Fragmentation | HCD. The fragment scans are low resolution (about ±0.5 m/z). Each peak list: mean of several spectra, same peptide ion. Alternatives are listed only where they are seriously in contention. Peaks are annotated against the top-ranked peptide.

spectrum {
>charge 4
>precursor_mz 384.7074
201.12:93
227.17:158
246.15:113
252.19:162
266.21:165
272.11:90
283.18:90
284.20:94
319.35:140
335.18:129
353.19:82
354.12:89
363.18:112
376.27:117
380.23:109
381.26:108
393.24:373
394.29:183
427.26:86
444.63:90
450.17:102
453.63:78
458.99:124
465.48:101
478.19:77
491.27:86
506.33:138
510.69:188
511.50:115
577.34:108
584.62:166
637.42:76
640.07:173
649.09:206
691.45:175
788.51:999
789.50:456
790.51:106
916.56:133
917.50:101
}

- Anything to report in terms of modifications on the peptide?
  Modifications to report: none.

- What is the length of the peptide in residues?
  15 residues long.

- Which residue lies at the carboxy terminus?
  Arginine (R).

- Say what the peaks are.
  m/z 246.15: y2 +AR
m/z 393.24: y3 +F
m/z 506.33: y4 +L
m/z 577.34: y5 +A
m/z 691.45: y6 +N
m/z 788.51: y7 +P
m/z 916.56: y8 +K
m/z 458.99: y8(2+)
m/z 584.62: y11(2+) +GGH
m/z 649.09: y12(2+) +E
m/z 465.48: y13(3+) +P
m/z 380.23: prec-18(4+)
m/z 789.50: y7 isotope

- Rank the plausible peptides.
  AAPEGGHKPNALFAR [secure, 99%]

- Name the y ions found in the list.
  y2, y3, y4, y5, y6, y7, y8, y11, y12 and y13.

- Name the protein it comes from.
  Multidrug resistance protein MdtF (mdtF, P37637), residues 499 to 513.

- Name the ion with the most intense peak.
  The ion at m/z 788.51 is y7, corresponding to the last 7 residues (PNALFAR), charge 1+.

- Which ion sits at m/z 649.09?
  The ion y12(2+) gives the peak at m/z 649.09; it corresponds to the last 12 residues (EGGHKPNALFAR), charge 2+.